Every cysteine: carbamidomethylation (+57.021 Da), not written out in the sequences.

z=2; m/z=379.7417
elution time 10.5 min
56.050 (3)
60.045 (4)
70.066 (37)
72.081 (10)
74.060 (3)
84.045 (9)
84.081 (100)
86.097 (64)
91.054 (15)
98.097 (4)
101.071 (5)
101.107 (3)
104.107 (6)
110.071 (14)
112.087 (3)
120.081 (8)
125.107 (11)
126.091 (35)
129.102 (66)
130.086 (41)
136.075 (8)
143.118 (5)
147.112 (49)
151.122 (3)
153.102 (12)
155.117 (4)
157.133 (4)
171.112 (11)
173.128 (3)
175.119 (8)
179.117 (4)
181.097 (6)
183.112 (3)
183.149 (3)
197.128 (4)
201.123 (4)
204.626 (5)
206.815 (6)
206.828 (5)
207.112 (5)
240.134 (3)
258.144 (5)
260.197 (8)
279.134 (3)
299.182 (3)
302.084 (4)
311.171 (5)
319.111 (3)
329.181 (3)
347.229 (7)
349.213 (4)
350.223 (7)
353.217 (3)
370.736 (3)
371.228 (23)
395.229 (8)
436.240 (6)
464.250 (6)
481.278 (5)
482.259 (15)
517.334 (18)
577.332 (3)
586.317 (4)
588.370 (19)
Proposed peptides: {"(+42.01)-KAGLSLK": "fairly high"}
Modified residues: acetylation on the N-terminus
Molecular formula: C34H63N9O10
Calculated monoisotopic mass: 757.4698 Da
Matched intensity: 60%
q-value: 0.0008
Source protein: 3-ketoacyl-CoA thiolase, mitochondrial (Acaa2, Q8BWT1)
Position in protein: 306-312
Taxon: Mus musculus
Measured neutral mass: 757.469 Da
Order taken from the database: G3-L4
Identified fragments:
56.050 (3) = n/a
60.045 (4) = Imm-S
70.066 (37) = n/a
72.081 (10) = n/a
74.060 (3) = n/a
84.045 (9) = n/a
84.081 (100) = Imm-K-NH3
86.097 (64) = Imm-L/I
91.054 (15) = n/a
98.097 (4) = n/a
101.071 (5) = n/a
101.107 (3) = Imm-K
104.107 (6) = n/a
110.071 (14) = n/a
112.087 (3) = n/a
120.081 (8) = n/a
125.107 (11) = n/a
126.091 (35) = n/a
129.102 (66) = y1-H2O+
130.086 (41) = y1-NH3+
136.075 (8) = n/a
143.118 (5) = a1+
147.112 (49) = y1+
151.122 (3) = n/a
153.102 (12) = n/a
155.117 (4) = n/a
157.133 (4) = n/a
171.112 (11) = b1+
173.128 (3) = n/a
175.119 (8) = n/a
179.117 (4) = n/a
181.097 (6) = n/a
183.112 (3) = n/a
183.149 (3) = n/a
197.128 (4) = n/a
201.123 (4) = n/a
204.626 (5) = n/a
206.815 (6) = n/a
206.828 (5) = n/a
207.112 (5) = n/a
240.134 (3) = GLS-H2O internal
258.144 (5) = GLS internal
260.197 (8) = y2+
279.134 (3) = n/a
299.182 (3) = n/a
302.084 (4) = n/a
311.171 (5) = n/a
319.111 (3) = n/a
329.181 (3) = AGLS internal
347.229 (7) = y3+
349.213 (4) = n/a
350.223 (7) = n/a
353.217 (3) = n/a
370.736 (3) = precursor-H2O++
371.228 (23) = precursor-NH3++
395.229 (8) = b4-NH3+
436.240 (6) = n/a
464.250 (6) = n/a
481.278 (5) = b5-H2O+
482.259 (15) = b5-NH3+
517.334 (18) = y5+
577.332 (3) = n/a
586.317 (4) = n/a
588.370 (19) = y6+

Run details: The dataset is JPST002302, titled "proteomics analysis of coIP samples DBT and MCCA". The sample was obtained from Mus musculus. Sample details: genotype: wild type; treatment: IgG control pull-down. The protein sample was treated with trypsin for digestion. The measurements used Q Exactive as the mass spectrometer and HCD for fragmentation.